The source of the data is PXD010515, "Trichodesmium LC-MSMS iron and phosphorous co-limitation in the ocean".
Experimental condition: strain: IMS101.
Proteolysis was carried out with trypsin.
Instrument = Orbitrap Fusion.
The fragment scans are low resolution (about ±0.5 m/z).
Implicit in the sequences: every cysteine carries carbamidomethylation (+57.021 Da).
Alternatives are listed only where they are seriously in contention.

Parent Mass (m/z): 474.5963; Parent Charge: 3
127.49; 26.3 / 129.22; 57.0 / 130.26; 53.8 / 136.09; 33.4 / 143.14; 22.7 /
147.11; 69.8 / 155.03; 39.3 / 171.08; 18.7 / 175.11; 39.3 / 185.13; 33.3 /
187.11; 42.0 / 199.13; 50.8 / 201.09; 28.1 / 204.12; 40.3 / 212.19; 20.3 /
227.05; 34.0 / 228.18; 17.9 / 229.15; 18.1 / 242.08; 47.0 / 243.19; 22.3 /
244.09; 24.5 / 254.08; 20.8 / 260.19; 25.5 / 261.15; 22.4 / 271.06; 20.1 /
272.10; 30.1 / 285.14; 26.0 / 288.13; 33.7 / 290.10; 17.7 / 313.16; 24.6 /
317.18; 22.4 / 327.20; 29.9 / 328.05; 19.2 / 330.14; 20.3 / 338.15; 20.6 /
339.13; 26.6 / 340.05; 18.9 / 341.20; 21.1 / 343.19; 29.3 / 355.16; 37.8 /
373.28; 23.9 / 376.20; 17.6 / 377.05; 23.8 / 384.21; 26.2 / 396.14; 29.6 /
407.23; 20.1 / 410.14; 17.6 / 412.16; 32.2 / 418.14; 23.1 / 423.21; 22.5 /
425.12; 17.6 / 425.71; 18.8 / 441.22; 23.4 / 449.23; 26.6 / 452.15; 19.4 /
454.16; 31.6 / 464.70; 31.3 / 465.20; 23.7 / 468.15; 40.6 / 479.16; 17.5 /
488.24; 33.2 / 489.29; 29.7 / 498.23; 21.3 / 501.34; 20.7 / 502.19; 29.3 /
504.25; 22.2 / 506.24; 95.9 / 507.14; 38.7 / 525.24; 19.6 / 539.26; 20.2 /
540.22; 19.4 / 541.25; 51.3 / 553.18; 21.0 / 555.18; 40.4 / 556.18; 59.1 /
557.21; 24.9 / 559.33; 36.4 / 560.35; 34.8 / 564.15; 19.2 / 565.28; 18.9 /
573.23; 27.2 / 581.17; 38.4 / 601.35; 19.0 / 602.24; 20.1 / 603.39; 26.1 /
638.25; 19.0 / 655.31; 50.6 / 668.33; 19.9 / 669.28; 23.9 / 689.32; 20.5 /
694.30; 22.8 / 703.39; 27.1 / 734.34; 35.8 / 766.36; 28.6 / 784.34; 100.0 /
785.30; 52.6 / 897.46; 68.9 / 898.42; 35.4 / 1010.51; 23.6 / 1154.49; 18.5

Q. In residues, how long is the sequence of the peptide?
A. The peptide has 14 residues.

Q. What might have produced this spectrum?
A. IGPGSLIENSHIGK - 99%

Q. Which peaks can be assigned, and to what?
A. 143.14: a2 | 147.11: y1 | 171.08: b2 | 204.12: y2 | 317.18: y3 | 412.16: b5 | 441.22: b9++ | 449.23: y8++ | 454.16: y4 | 506.24: y9++ | 525.24: b6 | 541.25: y5 | 553.18: b11++ | 655.31: y6 | 784.34: y7 | 785.30: y7 isotope | 897.46: y8 | 898.42: y8 isotope | 1010.51: y9 | 1154.49: y11

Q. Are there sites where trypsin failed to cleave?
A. Missed sites: 0.

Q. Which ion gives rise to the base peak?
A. At m/z 784.34 the ion is y7, which denotes the last 7 residues (ENSHIGK), charge 1+.

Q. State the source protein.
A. Bifunctional protein GlmU (glmU, Q118R6), residues 298 to 311.